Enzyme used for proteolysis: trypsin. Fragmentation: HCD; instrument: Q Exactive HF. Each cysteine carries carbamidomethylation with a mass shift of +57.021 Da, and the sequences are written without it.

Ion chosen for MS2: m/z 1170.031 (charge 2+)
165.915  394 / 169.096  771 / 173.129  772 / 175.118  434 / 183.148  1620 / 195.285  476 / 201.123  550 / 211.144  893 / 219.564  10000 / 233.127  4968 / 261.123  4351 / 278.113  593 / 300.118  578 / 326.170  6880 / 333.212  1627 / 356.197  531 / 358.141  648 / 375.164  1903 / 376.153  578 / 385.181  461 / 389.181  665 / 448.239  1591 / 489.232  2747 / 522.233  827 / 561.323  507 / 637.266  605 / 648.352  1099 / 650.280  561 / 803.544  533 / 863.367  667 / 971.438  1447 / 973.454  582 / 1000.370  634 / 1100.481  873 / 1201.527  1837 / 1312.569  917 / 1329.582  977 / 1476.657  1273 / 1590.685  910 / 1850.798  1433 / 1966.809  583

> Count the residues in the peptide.
The peptide is 19 residues long.

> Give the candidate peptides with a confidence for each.
YPIDPYNFQTECYSIDSVK
ID confidence: high

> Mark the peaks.
173.129 int SI-CO, 183.148 int PI-CO, 201.123 int SI, 211.144 int PI, 233.127 a2, 261.123 b2, 278.113 int YN, 326.170 int PID, 333.212 y3, 356.197 b3-H2O, 375.164 int PYN, 448.239 y4, 489.232 b4, 522.233 int PYNF, 561.323 y5, 648.352 y6, 971.438 y8, 1100.481 y9, 1201.527 y10, 1312.569 y11-NH3, 1329.582 y11, 1476.657 y12, 1590.685 y13, 1850.798 y15

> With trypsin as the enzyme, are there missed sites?
No missed sites.

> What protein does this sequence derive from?
Rhoptry neck protein 3 (PF3D7_1252100, Q8I4R5), residues 1440 to 1458.

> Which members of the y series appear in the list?
y3, y4, y5, y6, y8, y9, y10, y11, y12, y13 and y15.